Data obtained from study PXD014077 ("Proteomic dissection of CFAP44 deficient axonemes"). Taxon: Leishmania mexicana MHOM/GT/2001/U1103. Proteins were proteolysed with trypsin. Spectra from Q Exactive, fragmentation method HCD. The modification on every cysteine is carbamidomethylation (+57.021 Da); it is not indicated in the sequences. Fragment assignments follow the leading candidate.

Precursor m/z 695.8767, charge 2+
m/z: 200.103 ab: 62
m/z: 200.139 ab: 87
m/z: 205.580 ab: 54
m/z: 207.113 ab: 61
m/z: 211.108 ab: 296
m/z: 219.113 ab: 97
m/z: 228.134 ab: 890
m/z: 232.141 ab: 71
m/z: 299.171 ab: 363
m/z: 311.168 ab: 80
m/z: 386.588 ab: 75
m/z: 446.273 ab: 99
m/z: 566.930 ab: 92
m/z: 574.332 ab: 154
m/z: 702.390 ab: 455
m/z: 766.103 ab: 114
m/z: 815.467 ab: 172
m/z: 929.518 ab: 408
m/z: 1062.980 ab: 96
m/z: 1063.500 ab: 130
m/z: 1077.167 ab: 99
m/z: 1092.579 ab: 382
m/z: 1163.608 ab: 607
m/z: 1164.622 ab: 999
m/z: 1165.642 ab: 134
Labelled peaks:
y4: 446.273
y5: 574.332
y6: 702.390
y7: 815.467
y8: 929.518
y9: 1092.579
y10: 1163.608
b2: 228.134
b3: 299.171
b2-NH3: 211.108
a2: 200.139
internal-QA: 200.103
Sequences that fit:
1. VQAYNIQQSLAR	99%
PTMs: none | Error: +1.7 ppm | Intensity explained: 65% | Bonds covered: 7 of 11 | Source protein: Cytoplasmic dynein 2 heavy chain 1 (LMXM_27_1750, E9AZ75) | Position in protein: 3635-3646 | Organism: Leishmania mexicana | Measured neutral mass: 1389.739 Da